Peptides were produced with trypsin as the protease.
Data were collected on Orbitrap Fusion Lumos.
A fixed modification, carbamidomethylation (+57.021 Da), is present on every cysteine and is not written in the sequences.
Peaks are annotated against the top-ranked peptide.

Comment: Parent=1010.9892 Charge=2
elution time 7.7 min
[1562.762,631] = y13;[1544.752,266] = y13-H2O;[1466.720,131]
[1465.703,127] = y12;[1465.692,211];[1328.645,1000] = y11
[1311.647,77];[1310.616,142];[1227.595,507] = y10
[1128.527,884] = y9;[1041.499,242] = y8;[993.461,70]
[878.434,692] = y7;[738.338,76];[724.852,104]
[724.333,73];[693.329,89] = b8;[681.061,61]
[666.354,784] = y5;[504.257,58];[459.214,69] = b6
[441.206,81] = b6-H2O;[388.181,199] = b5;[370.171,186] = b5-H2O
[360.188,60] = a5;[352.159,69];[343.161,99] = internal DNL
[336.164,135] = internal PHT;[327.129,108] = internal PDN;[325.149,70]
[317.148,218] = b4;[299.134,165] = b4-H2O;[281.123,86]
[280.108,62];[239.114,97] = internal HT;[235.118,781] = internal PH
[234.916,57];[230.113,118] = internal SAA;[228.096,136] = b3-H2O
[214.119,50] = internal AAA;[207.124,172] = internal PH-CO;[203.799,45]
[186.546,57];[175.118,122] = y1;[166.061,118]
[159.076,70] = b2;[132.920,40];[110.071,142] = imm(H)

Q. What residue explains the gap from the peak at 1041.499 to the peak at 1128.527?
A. It works out to 87.028, which fits serine (S) (residue mass 87.032).

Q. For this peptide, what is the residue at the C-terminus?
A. R (arginine).

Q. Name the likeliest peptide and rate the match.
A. ASSAAAPHTVSYPDNLTYR
Posterior probability: 0.99

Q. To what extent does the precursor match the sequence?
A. The expected m/z is 1010.9898, making the error -0.6 ppm.